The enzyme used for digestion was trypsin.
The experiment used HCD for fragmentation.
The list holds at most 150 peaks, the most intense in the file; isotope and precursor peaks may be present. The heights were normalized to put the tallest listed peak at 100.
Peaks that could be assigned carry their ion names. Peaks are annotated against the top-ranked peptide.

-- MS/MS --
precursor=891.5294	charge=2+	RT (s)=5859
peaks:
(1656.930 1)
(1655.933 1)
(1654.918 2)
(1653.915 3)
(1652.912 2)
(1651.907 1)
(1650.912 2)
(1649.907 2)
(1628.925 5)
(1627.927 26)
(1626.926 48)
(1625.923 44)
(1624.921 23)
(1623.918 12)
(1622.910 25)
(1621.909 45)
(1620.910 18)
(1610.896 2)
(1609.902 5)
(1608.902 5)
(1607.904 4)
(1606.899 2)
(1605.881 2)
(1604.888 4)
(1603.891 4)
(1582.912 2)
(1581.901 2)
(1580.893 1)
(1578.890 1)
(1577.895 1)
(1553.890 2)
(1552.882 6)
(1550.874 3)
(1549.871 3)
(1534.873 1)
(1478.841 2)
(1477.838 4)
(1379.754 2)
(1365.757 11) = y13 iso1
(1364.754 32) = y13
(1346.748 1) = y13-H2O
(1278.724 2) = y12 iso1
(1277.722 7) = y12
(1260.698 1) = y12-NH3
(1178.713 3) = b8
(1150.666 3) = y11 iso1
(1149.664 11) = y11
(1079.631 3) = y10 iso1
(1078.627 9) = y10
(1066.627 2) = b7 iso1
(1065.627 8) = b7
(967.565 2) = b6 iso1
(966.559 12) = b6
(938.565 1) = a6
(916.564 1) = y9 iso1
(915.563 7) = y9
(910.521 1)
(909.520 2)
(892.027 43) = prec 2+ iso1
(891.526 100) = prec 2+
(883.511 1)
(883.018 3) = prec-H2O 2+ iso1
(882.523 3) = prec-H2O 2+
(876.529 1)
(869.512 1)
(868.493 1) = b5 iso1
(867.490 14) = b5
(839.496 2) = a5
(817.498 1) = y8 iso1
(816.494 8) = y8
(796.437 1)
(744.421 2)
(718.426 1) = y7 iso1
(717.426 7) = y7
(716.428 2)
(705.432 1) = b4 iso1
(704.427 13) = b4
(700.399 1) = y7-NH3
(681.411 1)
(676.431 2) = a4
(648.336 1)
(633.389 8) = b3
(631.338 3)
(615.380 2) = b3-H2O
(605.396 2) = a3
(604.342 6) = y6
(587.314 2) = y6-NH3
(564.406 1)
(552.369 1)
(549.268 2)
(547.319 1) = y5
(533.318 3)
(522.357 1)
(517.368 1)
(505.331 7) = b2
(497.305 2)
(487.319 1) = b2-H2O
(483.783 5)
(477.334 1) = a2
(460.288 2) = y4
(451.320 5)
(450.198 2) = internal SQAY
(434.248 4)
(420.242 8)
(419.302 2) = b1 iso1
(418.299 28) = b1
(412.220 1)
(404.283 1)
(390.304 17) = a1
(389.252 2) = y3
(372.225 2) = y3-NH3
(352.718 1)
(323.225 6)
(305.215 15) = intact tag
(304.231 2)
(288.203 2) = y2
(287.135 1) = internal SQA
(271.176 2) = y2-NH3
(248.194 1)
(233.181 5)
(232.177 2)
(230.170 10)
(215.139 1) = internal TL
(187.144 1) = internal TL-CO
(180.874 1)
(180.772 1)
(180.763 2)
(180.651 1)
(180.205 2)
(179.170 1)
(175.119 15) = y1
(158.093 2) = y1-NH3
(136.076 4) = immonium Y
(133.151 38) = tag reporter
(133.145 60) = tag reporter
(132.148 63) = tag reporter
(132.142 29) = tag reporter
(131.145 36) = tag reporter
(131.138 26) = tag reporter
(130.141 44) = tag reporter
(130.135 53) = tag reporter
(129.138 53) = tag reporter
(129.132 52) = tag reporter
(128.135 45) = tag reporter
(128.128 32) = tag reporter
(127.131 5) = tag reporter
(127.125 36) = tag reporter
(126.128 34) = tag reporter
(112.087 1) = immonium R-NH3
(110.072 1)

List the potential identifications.
[+304.2071]-ISQAYVVLGSATLR (almost certain)

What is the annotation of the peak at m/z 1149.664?
The identity of the m/z 1149.664 peak is y11: the last 11 residues (AYVVLGSATLR), charge 1+.

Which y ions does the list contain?
y1, y2, y3, y4, y5, y6, y7, y8, y9, y10, y11, y12 and y13.